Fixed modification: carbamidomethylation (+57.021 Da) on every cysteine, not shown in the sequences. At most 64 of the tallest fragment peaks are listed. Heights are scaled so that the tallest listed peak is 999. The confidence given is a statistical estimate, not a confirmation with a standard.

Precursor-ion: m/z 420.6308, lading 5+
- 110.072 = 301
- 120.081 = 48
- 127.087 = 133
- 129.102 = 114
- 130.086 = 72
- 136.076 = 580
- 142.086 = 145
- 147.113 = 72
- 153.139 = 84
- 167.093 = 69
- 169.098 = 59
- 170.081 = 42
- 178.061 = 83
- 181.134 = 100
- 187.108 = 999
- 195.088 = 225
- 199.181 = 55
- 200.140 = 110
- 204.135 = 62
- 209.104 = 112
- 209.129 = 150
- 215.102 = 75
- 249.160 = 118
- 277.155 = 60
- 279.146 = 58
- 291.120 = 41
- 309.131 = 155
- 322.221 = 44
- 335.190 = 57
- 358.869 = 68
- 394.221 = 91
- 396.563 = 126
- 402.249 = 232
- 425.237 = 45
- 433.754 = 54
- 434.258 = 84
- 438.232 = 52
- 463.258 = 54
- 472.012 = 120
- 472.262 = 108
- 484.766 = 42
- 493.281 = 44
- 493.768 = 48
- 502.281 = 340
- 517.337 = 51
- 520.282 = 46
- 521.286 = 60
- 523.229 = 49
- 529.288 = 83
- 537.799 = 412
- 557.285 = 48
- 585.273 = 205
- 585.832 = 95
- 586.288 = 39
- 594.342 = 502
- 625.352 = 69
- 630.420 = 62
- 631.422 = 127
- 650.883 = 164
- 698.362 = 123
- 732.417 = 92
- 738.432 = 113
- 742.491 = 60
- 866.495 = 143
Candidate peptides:
1. DVGHNIYILAHQLARHNK 65%
2. N[Deamidated]VGHNIYILAHQLARHNK 20%
Measured neutral mass: 2098.118 Da
Peak assignments (first sequence): 147.113 is y1 | 625.352 is y5 | 738.432 is y6 | 866.495 is y7 | 433.754 is y7++ | 502.281 is y8++ | 335.190 is y8+++ | 537.799 is y9++ | 358.869 is y9+++ | 594.342 is y10++ | 396.563 is y10+++ | 650.883 is y11++ | 434.258 is y11+++ | 732.417 is y12++ | 215.102 is b2 | 523.229 is b5 | 129.102 is y1-H2O | 130.086 is y1-NH3 | 425.237 is y7-NH3++ | 493.768 is y8-NH3++ | 529.288 is y9-NH3++ | 585.832 is y10-NH3++ | 187.108 is a2 | 167.093 is int(GH-CO) | 195.088 is int(GH) | 209.104 is int(AH) | 249.160 is int(IY-CO) | 277.155 is int(IY) | 309.131 is int(GHN) | 110.072 is imm. H | 136.076 is imm. Y

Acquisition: Sample source (organism): Homo sapiens. Sample details: method: Q Exactive, LC-MS/MS. The peptides come from proteins digested with trypsin. Method used for fragmentation: HCD.